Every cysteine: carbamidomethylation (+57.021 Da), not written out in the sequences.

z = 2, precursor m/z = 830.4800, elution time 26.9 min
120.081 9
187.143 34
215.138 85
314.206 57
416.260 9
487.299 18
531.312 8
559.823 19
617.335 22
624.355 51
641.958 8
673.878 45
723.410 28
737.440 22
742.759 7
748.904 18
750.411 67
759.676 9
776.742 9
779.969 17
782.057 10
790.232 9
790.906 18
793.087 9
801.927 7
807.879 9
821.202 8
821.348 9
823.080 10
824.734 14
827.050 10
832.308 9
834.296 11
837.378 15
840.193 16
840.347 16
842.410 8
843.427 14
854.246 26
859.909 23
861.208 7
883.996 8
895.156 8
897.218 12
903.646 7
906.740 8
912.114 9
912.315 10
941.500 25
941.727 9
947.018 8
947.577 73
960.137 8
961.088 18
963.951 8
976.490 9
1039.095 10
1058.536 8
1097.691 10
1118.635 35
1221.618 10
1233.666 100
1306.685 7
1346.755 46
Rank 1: TLVLN[+0.9840]GNPLLHAQLR
Estimated probability: 0.99
Taxon: Homo sapiens
Interpreted peaks: 187.143 [a2]; 215.138 [b2]; 314.206 [b3]; 416.260 [y3]; 487.299 [y4]; 531.312 [y9 2+]; 559.823 [y10 2+]; 617.335 [y11 2+]; 624.355 [y5]; 673.878 [y12 2+]; 723.410 [y13 2+]; 737.440 [y6]; 947.577 [y8]; 1118.635 [y10]; 1233.666 [y11]; 1346.755 [y12]

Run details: Organism(s): Homo sapiens. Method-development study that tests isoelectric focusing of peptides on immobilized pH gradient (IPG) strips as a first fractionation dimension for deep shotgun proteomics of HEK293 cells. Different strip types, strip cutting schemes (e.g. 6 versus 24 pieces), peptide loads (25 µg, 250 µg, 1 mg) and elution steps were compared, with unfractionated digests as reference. Recorded for this sample: run type: fraction series; strain: HEK293; material: cells; fraction: 18. The method of fragmentation was HCD.